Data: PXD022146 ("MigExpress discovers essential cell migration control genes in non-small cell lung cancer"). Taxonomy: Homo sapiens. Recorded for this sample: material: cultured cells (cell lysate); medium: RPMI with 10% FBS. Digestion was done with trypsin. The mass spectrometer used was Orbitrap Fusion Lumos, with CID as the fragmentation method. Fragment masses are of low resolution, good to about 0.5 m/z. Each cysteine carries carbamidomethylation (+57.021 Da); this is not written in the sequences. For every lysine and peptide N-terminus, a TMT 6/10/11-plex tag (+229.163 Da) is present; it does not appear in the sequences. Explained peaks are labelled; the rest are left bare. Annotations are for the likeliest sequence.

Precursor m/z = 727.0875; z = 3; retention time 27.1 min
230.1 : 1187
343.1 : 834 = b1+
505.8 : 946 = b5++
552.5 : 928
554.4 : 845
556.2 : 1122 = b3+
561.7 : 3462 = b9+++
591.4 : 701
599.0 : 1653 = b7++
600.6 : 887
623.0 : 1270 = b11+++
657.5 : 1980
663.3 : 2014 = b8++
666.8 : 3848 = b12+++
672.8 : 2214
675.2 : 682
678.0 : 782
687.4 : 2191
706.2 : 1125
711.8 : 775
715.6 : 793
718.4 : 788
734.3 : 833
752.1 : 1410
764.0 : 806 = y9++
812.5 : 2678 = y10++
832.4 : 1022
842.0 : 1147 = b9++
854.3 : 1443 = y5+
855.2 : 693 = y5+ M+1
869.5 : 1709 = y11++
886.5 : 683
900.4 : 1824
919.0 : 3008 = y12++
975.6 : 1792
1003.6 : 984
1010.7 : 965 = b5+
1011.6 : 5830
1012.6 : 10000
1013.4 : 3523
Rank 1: IVNPKGEEKPSMY (99%)
PTMs: only the fixed ones
Elemental formula: C90[13C]12H166N19[15N]3O27S
Monoisotopic mass: 2178.2327 Da
Precursor error: +3.6 ppm
Cleavages seen: 10 of 12
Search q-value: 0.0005
Protein match: Proteasome activator complex subunit 2 (PSME2, Q9UL46)
Organism: Homo sapiens
Residues whose order the peaks leave open: G6-E7, P10-S11